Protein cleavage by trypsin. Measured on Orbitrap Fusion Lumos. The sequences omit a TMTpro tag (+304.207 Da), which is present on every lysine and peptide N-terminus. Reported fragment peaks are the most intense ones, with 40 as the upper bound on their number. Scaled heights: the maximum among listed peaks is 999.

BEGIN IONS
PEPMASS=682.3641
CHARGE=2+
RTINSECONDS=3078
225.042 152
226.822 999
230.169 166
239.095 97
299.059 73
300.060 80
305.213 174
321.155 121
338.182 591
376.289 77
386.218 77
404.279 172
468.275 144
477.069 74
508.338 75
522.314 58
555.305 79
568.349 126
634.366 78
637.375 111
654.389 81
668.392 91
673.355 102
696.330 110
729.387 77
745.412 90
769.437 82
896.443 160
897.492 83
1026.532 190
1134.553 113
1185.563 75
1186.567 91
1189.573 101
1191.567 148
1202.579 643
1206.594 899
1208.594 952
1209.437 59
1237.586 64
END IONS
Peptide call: YSITAGEYR
Est. probability: 99%
Modifications: only the fixed ones
Molecular formula: C55[13C]7H95N13[15N]2O19
Theoretical neutral mass: 1362.7104 Da
Error: +2.4 ppm
Share of listed intensity explained: 25%
Bonds covered: 6 of 8
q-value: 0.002
Precursor neutral mass: 1362.714 Da
Marked peaks:
mz,ion
338.18,y2
1026.53,b7
305.21,tag ion
896.44,y8
468.28,b1
321.16,y2-NH3
696.33,y6
673.36,precursor-H2O(2+)
668.39,b3
897.49,b6
769.44,b4
555.31,b2